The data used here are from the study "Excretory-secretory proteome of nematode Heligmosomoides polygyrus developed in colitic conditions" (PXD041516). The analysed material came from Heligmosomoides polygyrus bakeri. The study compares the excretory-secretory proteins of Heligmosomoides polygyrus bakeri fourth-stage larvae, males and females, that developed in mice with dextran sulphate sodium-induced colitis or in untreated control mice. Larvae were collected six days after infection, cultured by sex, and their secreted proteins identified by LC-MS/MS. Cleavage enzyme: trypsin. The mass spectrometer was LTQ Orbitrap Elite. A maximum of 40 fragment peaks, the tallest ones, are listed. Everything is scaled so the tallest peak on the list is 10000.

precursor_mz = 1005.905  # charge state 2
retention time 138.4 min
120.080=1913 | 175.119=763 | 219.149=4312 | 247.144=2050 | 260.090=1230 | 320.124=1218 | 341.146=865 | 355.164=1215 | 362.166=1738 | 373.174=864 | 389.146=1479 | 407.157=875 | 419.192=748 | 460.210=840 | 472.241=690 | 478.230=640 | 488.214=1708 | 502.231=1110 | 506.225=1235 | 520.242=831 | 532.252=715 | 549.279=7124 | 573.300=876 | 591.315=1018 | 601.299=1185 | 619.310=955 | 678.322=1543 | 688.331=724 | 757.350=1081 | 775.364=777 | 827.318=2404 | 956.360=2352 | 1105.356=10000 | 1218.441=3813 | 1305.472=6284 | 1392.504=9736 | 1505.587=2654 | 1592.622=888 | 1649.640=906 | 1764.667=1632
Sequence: VFDGSLSSIC[+45.9877]EC[+45.9877]EPNYR
Confidence: 99%
Explained intensity: 88%; Backbone bonds with an ion: 13 of 16; Protein: EGF-like domain-containing protein (HPBE_LOCUS13416, A0A183FXV5); Position in protein: 256-272; Organism: Heligmosomoides polygyrus; Neutral mass: 2009.795 Da
Interpreted peaks: 175.119 = y1, 549.279 = y4, 678.322 = y5, 827.318 = y6, 956.360 = y7, 1105.356 = y8, 1218.441 = y9, 1305.472 = y10, 1392.504 = y11, 1505.587 = y12, 1592.622 = y13, 1649.640 = y14, 1764.667 = y15, 247.144 = b2, 419.192 = b4, 506.225 = b5, 619.310 = b6, 532.252 = y4-NH3, 488.214 = b5-H2O, 601.299 = b6-H2O, 688.331 = b7-H2O, 775.364 = b8-H2O, 219.149 = a2, 478.230 = a5, 591.315 = a6, 260.090 = internal DGS, 320.124 = internal FDG, 341.146 = internal EPN, 373.174 = internal DGSL, 407.157 = internal FDGS, 120.080 = Imm-F